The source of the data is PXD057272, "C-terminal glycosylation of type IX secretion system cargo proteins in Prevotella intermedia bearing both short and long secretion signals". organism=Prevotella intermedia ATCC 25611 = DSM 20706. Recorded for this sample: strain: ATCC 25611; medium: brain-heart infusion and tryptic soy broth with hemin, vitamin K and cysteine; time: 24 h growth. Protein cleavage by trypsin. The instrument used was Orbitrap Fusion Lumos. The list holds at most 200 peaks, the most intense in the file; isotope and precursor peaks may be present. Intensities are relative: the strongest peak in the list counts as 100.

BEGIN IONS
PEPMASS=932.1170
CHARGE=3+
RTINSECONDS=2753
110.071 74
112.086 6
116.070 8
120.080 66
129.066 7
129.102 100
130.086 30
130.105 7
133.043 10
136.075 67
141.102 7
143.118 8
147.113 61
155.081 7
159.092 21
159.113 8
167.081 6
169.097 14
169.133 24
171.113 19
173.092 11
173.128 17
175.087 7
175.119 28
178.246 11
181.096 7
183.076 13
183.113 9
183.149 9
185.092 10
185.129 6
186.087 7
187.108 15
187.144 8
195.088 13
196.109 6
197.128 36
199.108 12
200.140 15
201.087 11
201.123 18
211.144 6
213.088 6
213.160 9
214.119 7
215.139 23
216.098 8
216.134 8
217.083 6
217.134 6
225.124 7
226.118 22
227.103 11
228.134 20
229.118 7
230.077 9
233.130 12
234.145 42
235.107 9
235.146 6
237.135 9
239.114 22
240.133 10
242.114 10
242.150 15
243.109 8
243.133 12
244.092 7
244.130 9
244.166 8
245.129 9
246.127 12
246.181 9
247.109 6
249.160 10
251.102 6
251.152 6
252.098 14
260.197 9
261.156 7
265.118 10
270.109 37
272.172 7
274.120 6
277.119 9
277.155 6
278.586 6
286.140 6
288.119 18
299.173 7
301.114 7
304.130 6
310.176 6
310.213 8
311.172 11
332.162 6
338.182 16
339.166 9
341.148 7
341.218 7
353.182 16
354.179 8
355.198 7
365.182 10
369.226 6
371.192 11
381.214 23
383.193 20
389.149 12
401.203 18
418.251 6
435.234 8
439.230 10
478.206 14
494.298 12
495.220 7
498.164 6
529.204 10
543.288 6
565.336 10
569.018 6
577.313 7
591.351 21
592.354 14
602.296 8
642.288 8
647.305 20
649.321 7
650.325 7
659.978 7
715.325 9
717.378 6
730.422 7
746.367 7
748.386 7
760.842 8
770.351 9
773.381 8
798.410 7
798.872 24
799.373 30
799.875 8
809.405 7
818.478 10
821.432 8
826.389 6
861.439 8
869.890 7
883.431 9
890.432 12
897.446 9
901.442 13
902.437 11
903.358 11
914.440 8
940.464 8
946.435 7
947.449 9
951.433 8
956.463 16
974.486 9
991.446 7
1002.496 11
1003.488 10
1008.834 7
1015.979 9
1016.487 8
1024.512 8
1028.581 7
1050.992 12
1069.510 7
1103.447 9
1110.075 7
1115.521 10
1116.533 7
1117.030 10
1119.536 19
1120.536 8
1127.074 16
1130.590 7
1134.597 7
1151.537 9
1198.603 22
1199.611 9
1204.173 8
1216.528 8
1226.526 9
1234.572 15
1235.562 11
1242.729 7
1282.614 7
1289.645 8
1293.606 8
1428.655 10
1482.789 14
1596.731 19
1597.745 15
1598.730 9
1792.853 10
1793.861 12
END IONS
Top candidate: (+42.01)-ASSLYTVHTPVPAGHDYFDEALFSK (confidence 0.85); else something unlisted (confidence 0.15)
Mods: acetylation on the N-terminus
Monoisotopic mass: 2793.3286 Da
Error: +0.2 ppm
Explained intensity: 53%
Cleavages seen: 18 of 24
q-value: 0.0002
Precursor neutral mass: 2793.329 Da
Fragment annotation: 110.071 -> immonium H | 120.080 -> immonium F | 129.066 -> internal AG | 129.102 -> y1-H2O | 130.086 -> y1-NH3 | 130.105 -> y1-H2O M+1 | 136.075 -> immonium Y | 141.102 -> internal PA-CO | 147.113 -> y1 | 169.097 -> internal PA | 169.133 -> internal PV-CO | 171.113 -> internal TP-CO | 173.092 -> a2 | 173.128 -> internal SL-CO | 181.096 -> internal TP-H2O | 183.076 -> b2-H2O | 183.113 -> internal SL-H2O | 185.129 -> internal AL | 195.088 -> internal GH | 197.128 -> internal PV | 199.108 -> internal TP | 201.087 -> b2 | 201.123 -> internal SL | 216.134 -> y2-H2O | 226.118 -> internal PAG | 234.145 -> y2 | 235.107 -> internal FS | 235.146 -> y2 M+1 | 237.135 -> internal VH | 239.114 -> internal HT | 247.109 -> internal YT-H2O | 249.160 -> internal LY-CO | 265.118 -> internal YT | 270.109 -> b3-H2O | 277.155 -> internal LY | 288.119 -> b3 | 338.182 -> internal TVH | 381.214 -> y3 | 383.193 -> b4-H2O | 401.203 -> b4 | 435.234 -> internal VHTP | 439.230 -> internal TVHT | 478.206 -> internal PAGHD | 494.298 -> y4 | 565.336 -> y5 | 647.305 -> b6-H2O | 746.367 -> b7-H2O | 798.872 -> y14^2 | 799.373 -> y14^2 M+1 | 799.875 -> y14^2 M+2 | 809.405 -> y7 | 883.431 -> b8-H2O | 901.442 -> b8 | 947.449 -> y17^2 | 956.463 -> y8 | 1002.496 -> b9 | 1015.979 -> y18^2 | 1016.487 -> y18^2 M+1 | 1050.992 -> b19^2 | 1115.521 -> b20^2 | 1119.536 -> y9 | 1120.536 -> y9 M+1 | 1198.603 -> b11 | 1199.611 -> b11 M+1 | 1234.572 -> y10 | 1428.655 -> y12 | 1596.731 -> y14 | 1597.745 -> y14 M+1 | 1792.853 -> y16 | 1793.861 -> y16 M+1